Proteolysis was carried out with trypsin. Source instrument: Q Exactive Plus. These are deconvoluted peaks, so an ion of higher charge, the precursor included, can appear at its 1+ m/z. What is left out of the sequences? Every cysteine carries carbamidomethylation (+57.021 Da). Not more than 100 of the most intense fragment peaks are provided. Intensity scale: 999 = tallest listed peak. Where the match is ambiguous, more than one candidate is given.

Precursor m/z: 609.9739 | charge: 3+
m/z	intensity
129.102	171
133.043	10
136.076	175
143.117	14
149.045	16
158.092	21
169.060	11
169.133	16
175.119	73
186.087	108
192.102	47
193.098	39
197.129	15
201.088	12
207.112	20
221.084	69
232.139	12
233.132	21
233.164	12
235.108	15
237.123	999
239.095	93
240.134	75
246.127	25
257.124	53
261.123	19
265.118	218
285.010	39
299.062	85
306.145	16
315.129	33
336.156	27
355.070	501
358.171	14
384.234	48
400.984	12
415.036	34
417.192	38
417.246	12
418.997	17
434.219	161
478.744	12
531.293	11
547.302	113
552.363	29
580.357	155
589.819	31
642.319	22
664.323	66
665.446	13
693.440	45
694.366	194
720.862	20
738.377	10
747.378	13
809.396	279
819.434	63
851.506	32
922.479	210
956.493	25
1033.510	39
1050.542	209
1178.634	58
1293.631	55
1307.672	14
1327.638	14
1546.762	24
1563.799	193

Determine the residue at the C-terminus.
R (arginine).

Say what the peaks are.
a2 237.123
y6 809.396
b2 265.118
y7 922.479
y8 1050.542
y5 694.366
y13 1563.799
immonium Y 136.076
y3 434.219
y4 547.302
internal AN 186.087
y1 175.119
y9 1178.634
internal ANA 257.124
y8-17 1033.510
y3-17 417.192
internal NAE 315.129
y9^2 589.819
b3 336.156
y13-17 1546.762
y1-17 158.092
internal YA-28 207.112
internal YA 235.108
y10 1307.672
internal AE 201.088
immonium C(cam) 133.043
y12-17^2 738.377

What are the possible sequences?
TYANAEKQLDFICVR (99%)

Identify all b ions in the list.
b2 and b3.